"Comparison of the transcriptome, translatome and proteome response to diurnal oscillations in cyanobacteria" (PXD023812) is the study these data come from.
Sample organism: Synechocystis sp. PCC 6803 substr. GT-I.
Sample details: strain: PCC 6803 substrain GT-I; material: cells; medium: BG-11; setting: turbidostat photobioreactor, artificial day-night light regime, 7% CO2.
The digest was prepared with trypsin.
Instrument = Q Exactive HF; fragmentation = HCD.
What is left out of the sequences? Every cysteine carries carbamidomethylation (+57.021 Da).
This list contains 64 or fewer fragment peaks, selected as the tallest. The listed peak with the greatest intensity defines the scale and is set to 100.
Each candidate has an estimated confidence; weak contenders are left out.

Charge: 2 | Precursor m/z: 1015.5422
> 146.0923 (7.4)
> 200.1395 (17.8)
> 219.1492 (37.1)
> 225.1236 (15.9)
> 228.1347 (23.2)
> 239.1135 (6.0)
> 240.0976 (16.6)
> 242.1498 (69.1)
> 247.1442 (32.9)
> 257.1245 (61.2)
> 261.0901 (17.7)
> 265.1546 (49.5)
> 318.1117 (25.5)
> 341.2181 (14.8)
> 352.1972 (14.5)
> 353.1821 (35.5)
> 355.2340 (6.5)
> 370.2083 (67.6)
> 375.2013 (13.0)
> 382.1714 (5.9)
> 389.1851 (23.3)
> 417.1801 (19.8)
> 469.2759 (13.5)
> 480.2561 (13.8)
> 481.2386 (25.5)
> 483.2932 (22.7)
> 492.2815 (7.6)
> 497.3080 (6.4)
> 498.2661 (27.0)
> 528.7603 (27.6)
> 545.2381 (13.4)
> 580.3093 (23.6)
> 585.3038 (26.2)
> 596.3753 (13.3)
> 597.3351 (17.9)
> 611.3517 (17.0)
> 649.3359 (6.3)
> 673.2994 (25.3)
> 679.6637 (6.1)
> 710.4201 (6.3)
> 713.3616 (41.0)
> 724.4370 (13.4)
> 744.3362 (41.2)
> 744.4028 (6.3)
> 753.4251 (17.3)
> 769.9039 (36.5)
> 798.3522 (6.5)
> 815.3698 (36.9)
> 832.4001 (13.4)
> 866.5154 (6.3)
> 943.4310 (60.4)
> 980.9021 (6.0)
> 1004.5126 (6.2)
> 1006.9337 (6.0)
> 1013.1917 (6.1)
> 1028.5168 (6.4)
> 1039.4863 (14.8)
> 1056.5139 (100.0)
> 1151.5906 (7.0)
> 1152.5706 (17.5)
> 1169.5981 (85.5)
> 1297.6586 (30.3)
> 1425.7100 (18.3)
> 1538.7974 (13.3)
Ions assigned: 247.1442 -> y2-H2O; 261.0901 -> b2; 265.1546 -> y2; 318.1117 -> b3; 341.2181 -> int(LQV); 355.2340 -> int(QLI); 370.2083 -> int(IQQ); 375.2013 -> int(QVF); 389.1851 -> a4; 417.1801 -> b4; 469.2759 -> int(QLQV); 483.2932 -> int(QLIQ); 492.2815 -> y4; 498.2661 -> int(QQLQ); 545.2381 -> b5; 673.2994 -> b6; 744.3362 -> b7; 798.3522 -> b8-NH3; 815.3698 -> b8; 943.4310 -> b9; 1028.5168 -> a10; 1039.4863 -> b10-NH3; 1056.5139 -> b10; 1151.5906 -> b11-H2O; 1152.5706 -> b11-NH3; 1169.5981 -> b11; 1297.6586 -> b12; 1425.7100 -> b13; 1538.7974 -> b14
Peptide matches:
* MEGVQQAAQLIQQLQVFV - 99%
PTMs: none | Elemental formula: C90H148N24O27S | Mass error: +1.6 ppm | Explained intensity: 55% | Bond coverage: 14 of 17 | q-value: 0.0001 | Protein match: Thioredoxin-like protein slr0233 (slr0233, P52232) | Residues: 88-105 | Taxon: Synechocystis sp. | Neutral mass: 2029.070 Da | Residues the ladder does not order: M1-E2, Q15-V16, F17-V18